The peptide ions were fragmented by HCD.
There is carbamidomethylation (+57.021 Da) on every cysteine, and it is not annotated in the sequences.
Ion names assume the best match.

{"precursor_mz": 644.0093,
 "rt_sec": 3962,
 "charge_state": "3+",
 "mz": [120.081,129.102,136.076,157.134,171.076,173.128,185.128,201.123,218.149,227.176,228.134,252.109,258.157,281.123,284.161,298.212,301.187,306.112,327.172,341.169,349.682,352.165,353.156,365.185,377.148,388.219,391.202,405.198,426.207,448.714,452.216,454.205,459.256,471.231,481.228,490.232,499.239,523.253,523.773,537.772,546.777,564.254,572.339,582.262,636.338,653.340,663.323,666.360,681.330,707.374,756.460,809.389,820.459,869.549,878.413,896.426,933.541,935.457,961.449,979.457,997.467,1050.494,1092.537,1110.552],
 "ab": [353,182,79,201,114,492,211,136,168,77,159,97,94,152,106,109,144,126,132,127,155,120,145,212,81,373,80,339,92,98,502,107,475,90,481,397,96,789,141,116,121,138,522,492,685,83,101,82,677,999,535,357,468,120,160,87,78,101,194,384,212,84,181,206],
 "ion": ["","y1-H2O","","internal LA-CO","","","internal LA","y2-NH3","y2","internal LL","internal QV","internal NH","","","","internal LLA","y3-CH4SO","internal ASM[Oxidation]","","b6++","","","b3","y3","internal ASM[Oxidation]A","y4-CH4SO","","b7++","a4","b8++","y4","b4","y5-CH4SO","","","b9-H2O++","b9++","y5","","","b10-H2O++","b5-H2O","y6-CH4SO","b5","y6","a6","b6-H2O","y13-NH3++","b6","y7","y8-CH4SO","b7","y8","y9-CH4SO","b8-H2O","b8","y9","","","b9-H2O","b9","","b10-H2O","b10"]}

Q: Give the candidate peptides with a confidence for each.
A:
1. TNHTQVQSTLLALASM[Oxidation]AK (prob. 99%)

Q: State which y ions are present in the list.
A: y2, y3, y4, y5, y6, y7, y8 and y9.